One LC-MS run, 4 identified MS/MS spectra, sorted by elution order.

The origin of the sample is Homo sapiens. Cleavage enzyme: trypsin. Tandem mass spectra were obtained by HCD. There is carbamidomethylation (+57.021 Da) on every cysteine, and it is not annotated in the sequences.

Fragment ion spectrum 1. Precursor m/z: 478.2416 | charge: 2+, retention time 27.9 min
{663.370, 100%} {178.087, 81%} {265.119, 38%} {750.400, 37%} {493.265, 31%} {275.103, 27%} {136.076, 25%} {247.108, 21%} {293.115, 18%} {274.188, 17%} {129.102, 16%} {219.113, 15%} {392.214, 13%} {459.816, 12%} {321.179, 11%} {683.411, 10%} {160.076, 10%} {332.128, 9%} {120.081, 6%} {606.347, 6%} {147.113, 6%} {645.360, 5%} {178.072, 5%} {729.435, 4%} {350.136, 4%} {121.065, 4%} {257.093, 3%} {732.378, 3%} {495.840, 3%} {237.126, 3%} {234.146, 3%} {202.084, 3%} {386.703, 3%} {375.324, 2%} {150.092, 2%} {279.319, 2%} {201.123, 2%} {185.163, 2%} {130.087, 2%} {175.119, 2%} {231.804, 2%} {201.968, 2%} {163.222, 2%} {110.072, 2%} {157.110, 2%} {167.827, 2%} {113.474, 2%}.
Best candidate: (ac)-YSGLTASSK
Probability correct: 99%
Other possibilities: none found
Modifications: acetylation on the N-terminus
Observed mass: 954.469 Da
Identified fragments:
129.102	y1-H2O
130.087	y1-NH3
136.076	imm Y
147.113	y1
178.087	a1
234.146	y2
265.119	a2
275.103	b2-H2O
293.115	b2
321.179	y3
332.128	b3-H2O
350.136	b3
392.214	y4
493.265	y5
606.347	y6
645.360	y7-H2O
663.370	y7
750.400	y8

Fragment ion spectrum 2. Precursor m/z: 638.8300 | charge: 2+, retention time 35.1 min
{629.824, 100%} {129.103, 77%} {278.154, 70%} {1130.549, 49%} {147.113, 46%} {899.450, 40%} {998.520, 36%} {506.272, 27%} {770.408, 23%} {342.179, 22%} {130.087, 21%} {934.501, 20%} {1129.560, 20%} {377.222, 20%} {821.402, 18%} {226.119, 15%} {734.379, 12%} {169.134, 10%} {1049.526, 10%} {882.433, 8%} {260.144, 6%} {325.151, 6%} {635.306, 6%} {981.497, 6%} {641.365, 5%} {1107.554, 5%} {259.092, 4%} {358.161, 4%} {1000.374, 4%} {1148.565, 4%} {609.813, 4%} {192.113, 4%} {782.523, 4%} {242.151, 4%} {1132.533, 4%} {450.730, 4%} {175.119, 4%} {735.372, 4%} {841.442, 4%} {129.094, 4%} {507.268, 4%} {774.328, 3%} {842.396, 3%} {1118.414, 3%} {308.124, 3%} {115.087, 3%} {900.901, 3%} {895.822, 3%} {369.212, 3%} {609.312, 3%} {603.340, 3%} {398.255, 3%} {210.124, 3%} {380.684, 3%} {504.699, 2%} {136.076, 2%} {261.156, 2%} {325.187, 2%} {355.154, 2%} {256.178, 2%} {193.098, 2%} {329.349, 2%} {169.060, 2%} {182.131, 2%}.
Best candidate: (ac)-KGDLSVEEVMK
Probability correct: 99%
Other possibilities: none found
Modifications: acetylation on the N-terminus
Observed mass: 1275.645 Da
Identified fragments:
129.103	y1-H2O
130.087	y1-NH3
147.113	y1
210.124	b2-H2O
259.092	int(EE)
260.144	y2-H2O
278.154	y2
325.151	b3-H2O
358.161	int(VEE)
377.222	y3
506.272	y4
629.824	parent-H2O 2+
635.306	y5
734.379	y6
821.402	y7
882.433	b8-H2O
934.501	y8
981.497	b9-H2O
1049.526	y9
1130.549	b10

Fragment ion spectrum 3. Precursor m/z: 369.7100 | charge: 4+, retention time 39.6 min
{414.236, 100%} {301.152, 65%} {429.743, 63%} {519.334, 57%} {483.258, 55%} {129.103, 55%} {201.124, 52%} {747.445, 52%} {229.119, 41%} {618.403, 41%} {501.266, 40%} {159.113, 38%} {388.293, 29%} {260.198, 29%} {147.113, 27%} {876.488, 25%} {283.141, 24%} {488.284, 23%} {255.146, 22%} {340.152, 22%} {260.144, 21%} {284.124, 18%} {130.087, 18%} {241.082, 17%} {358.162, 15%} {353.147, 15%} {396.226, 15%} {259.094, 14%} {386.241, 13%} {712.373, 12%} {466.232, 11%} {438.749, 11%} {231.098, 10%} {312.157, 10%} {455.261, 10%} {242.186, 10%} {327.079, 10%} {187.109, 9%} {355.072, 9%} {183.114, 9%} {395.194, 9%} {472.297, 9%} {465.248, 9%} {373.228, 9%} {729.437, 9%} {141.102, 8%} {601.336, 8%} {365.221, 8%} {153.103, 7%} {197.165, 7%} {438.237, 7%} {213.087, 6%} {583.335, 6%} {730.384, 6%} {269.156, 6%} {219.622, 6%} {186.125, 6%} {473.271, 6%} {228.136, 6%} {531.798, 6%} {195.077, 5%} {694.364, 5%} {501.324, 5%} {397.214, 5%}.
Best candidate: KGDLSVEEVMKIK
Probability correct: 99%
Other possibilities: none found
Modifications: none
Observed mass: 1474.811 Da
Identified fragments:
129.103	y1-H2O
130.087	y1-NH3
147.113	y1
159.113	int(SV-CO)
183.114	int(LS-H2O)
186.125	b2
187.109	int(SV)
201.124	int(LS)
229.119	int(DL)
231.098	int(EE-CO)
241.082	int(EE-H2O)
242.186	y2-H2O
259.094	int(EE)
260.144	int(MK)
260.198	y2
283.141	b3-H2O
284.124	b3-NH3
301.152	b3
340.152	int(VEE-H2O)
358.162	int(VEE)
365.221	y6-H2O 2+
373.228	int(MKI)
386.241	a4
388.293	y3
396.226	b4-H2O
397.214	b4-NH3
414.236	b4
429.743	y7-H2O 2+
438.749	y7 2+
472.297	int(VMKI)
473.271	a5
483.258	b5-H2O
488.284	y8 2+
501.266	b5
501.324	y4-H2O
519.334	y4
531.798	y9 2+
618.403	y5
729.437	y6-H2O
747.445	y6
876.488	y7

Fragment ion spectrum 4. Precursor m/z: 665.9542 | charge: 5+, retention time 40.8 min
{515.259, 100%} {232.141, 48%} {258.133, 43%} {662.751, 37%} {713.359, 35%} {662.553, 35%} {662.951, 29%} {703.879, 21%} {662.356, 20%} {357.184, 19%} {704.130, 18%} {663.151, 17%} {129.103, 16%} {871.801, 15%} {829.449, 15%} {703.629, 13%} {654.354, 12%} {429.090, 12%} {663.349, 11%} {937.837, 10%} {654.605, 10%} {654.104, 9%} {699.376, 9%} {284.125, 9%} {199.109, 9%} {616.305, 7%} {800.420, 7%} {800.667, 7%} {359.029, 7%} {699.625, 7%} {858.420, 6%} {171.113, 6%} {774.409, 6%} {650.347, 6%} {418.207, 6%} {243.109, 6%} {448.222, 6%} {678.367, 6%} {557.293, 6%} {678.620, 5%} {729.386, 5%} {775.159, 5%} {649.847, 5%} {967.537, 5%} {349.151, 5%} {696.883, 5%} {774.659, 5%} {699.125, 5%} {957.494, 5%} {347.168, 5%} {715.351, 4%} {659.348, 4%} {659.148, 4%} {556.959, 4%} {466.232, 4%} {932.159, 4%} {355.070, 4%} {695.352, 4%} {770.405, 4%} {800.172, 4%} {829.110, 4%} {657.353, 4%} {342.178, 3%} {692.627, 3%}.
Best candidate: KGDLSVEEVMKIKAEIKAAKADEEPTPADGR
Probability correct: 90%
Other possibilities: none found
Modifications: none
Observed mass: 3324.735 Da
Identified fragments:
199.109	b4-NH3 2+
232.141	y2
258.133	y5 2+
284.125	b3-NH3
347.168	y3
357.184	y7 2+
418.207	y4
515.259	y5
556.959	y16 3+
557.293	y16 3+ isotope
616.305	y6
662.356	parent-H2O 5+
662.553	parent-NH3 5+
662.751	parent-NH3 5+ isotope
662.951	parent-NH3 5+ 2nd isotope
663.151	parent-NH3 5+ 3rd isotope
695.352	y7-H2O
713.359	y7
729.386	b7
829.449	b15 2+
858.420	b8
871.801	b24 3+
937.837	b26 3+
957.494	b9